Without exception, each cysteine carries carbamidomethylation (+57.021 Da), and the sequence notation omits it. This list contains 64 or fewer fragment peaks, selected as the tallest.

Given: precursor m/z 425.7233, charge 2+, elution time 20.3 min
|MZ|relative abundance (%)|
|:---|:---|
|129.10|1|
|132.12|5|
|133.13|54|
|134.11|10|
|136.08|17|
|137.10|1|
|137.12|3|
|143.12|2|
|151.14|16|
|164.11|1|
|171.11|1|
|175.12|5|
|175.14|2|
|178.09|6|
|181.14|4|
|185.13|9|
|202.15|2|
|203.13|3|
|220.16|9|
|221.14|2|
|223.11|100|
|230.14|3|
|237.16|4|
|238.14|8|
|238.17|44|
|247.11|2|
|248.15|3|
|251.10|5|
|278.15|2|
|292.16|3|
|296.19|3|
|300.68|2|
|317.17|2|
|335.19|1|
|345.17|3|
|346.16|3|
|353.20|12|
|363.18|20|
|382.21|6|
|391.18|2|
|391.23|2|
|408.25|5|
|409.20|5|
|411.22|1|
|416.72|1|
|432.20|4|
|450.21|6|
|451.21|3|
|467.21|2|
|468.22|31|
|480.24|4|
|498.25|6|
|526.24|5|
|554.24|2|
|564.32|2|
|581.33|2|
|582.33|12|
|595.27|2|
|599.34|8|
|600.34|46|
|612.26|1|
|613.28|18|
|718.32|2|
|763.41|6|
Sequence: SYK[+4.0251]DDSK[+4.0251]
Conf.: high, 99%
Precursor error: +0.1 ppm; Explained intensity: 79%; Bonds covered: 6 of 6; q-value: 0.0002; Protein: Bcl-2-associated transcription factor 1 (BCLAF1, Q9NYF8); Position in protein: 735-741; Observed mass: 849.432 Da; Order taken from the database: none
Fragment matches: 151.14 -> y1 +K[+4.0251]; 238.17 -> y2 +S; 353.20 -> y3 +D; 468.22 -> y4 +D; 600.34 -> y5 +K[+4.0251]; 300.68 -> y5++; 763.41 -> y6 +Y; 382.21 -> y6++; 251.10 -> b2 +SY; 498.25 -> b4 +K[+4.0251]D; 613.28 -> b5 +D; 133.13 -> y1-H2O; 134.11 -> y1-NH3; 220.16 -> y2-H2O; 335.19 -> y3-H2O; 450.21 -> y4-H2O; 582.33 -> y5-H2O; 292.16 -> y5-NH3++; 480.24 -> b4-H2O; 595.27 -> b5-H2O; 223.11 -> a2; 416.72 -> p-H2O++; 248.15 -> internal K[+4.0251]D; 296.19 -> internal YK[+4.0251]; 363.18 -> internal K[+4.0251]DD; 411.22 -> internal YK[+4.0251]D; 526.24 -> internal YK[+4.0251]DD; 136.08 -> imm. Y

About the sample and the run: The material is from Homo sapiens. Experimental condition: strain: HEK293T; material: cells; extract: FLAG pull-down of PP7-tagged RNA. The digestion used trypsin. The measurements used Orbitrap Fusion as the mass spectrometer and HCD for fragmentation.